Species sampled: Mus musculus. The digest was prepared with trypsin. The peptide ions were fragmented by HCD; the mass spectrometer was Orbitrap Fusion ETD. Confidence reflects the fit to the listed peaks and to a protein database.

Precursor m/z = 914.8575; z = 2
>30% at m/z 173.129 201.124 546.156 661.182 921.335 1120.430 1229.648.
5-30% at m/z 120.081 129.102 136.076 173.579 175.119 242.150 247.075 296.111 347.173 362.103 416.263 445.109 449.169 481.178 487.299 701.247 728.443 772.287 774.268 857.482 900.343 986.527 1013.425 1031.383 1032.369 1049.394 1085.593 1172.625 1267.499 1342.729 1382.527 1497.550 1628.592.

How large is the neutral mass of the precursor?
Mass (neutral) 1827.700 Da, computed as (m/z − 1.00728) × 2.

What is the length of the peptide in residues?
The peptide is 15 residues long.

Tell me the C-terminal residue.
Lysine, K.

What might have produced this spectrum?
TVMDDFAQFLDTC[Methylthio]C[Methylthio]K
Chance of being right: 99%
Alternatives: -

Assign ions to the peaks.
a2 (173.129); b2 (201.124); y7 (921.335); y9 (1120.430); y5 (661.182); y4 (546.156); int MDD (362.103); y6 (774.268); y8 (1049.394); y12 (1497.550); y8-NH3 (1032.369); y13 (1628.592); y10 (1267.499); immonium F (120.081); y11 (1382.527); y2 (296.111); y3 (445.109); int MD (247.075); y1-H2O (129.102); y8-H2O (1031.383); int DDFA (449.169); int FAQ (347.173)